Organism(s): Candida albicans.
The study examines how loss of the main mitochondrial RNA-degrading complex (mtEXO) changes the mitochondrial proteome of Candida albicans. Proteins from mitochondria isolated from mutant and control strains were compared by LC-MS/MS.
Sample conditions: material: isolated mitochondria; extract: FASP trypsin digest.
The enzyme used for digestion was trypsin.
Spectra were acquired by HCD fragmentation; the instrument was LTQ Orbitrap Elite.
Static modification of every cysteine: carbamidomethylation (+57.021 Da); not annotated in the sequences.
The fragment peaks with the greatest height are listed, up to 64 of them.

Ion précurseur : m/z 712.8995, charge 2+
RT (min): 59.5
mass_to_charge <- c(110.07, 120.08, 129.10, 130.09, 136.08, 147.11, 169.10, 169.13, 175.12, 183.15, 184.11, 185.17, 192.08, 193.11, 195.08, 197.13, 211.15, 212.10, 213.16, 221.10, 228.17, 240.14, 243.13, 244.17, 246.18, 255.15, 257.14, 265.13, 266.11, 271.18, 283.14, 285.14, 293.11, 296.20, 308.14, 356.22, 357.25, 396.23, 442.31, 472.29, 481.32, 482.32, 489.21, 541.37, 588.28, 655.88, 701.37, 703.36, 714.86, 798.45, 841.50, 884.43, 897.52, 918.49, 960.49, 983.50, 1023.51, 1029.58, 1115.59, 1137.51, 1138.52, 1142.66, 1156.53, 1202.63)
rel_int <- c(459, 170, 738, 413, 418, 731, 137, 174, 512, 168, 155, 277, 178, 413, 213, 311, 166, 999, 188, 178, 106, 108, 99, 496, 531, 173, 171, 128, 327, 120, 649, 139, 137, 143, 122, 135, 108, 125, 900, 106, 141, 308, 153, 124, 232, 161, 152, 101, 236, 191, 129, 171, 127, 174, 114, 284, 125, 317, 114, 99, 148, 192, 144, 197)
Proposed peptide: NPAISTHYVPVVK - 99%
Modified residues: none
Theoretical neutral mass: 1423.7823 Da
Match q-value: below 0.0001
From protein: Dolichyl-diphosphooligosaccharide--protein glycosyltransferase subunit delta (CAALFM_C103600WA, Q5AHZ2)
Position in protein: 80-92
Taxon: Candida albicans
Fragment matches: y1 +K = 147.11 | y2 +V = 246.18 | y4 +PV = 442.31 | y5 +V = 541.37 | y7 +HY = 841.50 | y9 +ST = 1029.58 | y10 +I = 1142.66 | y12^2 +PA = 655.88 | b2 +NP = 212.10 | b3 +A = 283.14 | b4 +I = 396.23 | b8 = 884.43 | b9 +V = 983.50 | y1-18 = 129.10 | y1-17 = 130.09 | y2-18 = 228.17 | b2-17 = 195.08 | b3-18 = 265.13 | b3-17 = 266.11 | b7-18 = 703.36 | a2 = 184.11 | a3 = 255.15 | int. PA = 169.10 | int. VP-28 = 169.13 | int. VP = 197.13 | int. VPV = 296.20 | int. STHY = 489.21 | imm. H = 110.07 | imm. Y = 136.08